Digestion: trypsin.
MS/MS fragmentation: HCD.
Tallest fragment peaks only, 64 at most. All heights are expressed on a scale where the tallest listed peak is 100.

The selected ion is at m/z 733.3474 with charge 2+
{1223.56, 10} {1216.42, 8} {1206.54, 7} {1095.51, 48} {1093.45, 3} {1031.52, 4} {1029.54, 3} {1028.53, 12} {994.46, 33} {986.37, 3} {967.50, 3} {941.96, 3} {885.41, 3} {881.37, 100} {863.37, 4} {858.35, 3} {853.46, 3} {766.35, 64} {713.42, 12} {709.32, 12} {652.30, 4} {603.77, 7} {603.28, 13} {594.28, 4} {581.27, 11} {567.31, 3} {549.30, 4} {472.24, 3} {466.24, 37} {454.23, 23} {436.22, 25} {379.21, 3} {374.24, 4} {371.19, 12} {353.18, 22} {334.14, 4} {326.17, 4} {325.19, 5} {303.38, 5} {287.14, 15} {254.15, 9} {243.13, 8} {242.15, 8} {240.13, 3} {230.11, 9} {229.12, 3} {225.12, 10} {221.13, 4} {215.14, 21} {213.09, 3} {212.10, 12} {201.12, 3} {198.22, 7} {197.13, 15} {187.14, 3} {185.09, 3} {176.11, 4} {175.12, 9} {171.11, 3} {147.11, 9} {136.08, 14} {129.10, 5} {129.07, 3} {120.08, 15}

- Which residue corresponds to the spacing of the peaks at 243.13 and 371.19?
  They sit 128.06 apart, and that matches glutamine (Q) (residue mass 128.06).

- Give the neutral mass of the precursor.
  1464.680 Da, from (m/z − 1.00728) × 2.

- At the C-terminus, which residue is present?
  Arginine (R).

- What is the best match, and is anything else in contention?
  {"ELQTLDGGADSGFR": "very strong"}

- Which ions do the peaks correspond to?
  [(120.08, "imm(F)"), (129.07, "internal GA"), (175.12, "y1"), (201.12, "internal LD-28"), (212.10, "internal QT-18"), (215.14, "a2"), (225.12, "b2-18"), (229.12, "internal LD"), (230.11, "internal QT"), (242.15, "internal LQ"), (243.13, "b2"), (353.18, "b3-18"), (371.19, "b3"), (379.21, "y3"), (454.23, "b4-18"), (466.24, "y4"), (472.24, "b4"), (567.31, "b5-18"), (581.27, "y5"), (603.28, "y12-18^2+"), (603.77, "y12-17^2+"), (652.30, "y6"), (709.32, "y7"), (766.35, "y8"), (863.37, "y9-18"), (881.37, "y9"), (994.46, "y10"), (1095.51, "y11"), (1206.54, "y12-17"), (1223.56, "y12")]

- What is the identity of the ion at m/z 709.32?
  m/z 709.32 is assigned as y7, that is, the last 7 residues (GADSGFR), charge 1+.

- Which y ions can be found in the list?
  y1, y3, y4, y5, y6, y7, y8, y9, y10, y11 and y12.

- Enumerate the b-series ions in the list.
  b2, b3 and b4.

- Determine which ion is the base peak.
  m/z 881.37 is due to y9, that is, the last 9 residues (DGGADSGFR), charge 1+.